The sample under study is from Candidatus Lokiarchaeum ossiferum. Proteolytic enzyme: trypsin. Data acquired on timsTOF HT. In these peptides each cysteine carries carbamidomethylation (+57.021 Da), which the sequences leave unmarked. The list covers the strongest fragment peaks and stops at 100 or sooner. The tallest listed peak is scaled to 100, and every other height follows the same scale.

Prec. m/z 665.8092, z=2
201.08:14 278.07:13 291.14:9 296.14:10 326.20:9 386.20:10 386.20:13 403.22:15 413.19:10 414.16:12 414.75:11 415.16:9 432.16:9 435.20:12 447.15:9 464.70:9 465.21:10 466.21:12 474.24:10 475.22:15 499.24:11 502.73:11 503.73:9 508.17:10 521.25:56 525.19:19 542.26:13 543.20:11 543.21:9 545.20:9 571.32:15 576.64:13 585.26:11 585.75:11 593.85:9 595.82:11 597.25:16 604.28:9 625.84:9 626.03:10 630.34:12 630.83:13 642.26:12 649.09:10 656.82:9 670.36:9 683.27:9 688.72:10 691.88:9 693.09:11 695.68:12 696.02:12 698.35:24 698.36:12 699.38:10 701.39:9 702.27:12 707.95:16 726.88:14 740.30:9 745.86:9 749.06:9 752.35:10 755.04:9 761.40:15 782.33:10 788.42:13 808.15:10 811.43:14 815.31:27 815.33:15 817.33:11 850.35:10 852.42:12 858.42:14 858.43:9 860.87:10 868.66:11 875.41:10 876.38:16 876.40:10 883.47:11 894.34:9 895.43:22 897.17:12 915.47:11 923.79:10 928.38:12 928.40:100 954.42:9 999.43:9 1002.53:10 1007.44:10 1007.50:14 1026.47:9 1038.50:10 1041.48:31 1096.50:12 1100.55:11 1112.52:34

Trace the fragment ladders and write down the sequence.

The precursor's neutral mass is 1329.604 Da, given m/z 665.8092 and charge 2+.

We read the y series from the C-terminus, starting from water plus a proton (19.018):
y? 403.22: +384.20 = an open gap
y? 630.34: +227.12 = a gap that may be A + R, or L/I + N, or Q + V (this step gives no order)
y? 701.39: +71.05 = A
y? 788.42: +87.03 = S
y? 1100.55: +312.13 = an open gap
Going from the last y ion to the whole peptide (MH+): 230.06 = tentatively D + D

Starting from a proton (1.007), the b series reads from the N-terminus:
b? 543.21: +542.20 = an open gap
b? 815.31: +272.10 = an open gap
b? 928.40: +113.09 = L/I
b? 1041.48: +113.08 = L/I
b? 1112.52: +71.04 = A
Remainder from the last b ion to MH+ minus water: 200.08 = a gap that may be A + E (this step gives no order)

b 815.31 plus y 630.34 differs from the neutral mass plus two protons by 114.03 = N

From these steps alone: [230.06 Da][312.13 Da]SANLLA[200.08 Da]. Read L as L or I.

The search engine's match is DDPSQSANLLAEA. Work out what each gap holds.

230.06 Da is DD, whose residues add up to 230.054.
312.13 Da is PSQ, whose residues add up to 312.143.
200.08 Da is EA, whose residues add up to 200.080.
Its calculated mass is 1329.605 Da, and the precursor gives 1329.604.

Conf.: very strong
Matched peaks:
  386.20 internal SANL
  403.22 y4
  525.19 b5-18
  543.21 b5
  585.26 internal PSQSAN
  630.34 y6
  683.27 b7-18
  701.39 y7
  788.42 y8
  815.31 b8
  928.40 b9
  1041.48 b10
  1100.55 y11
  1112.52 b11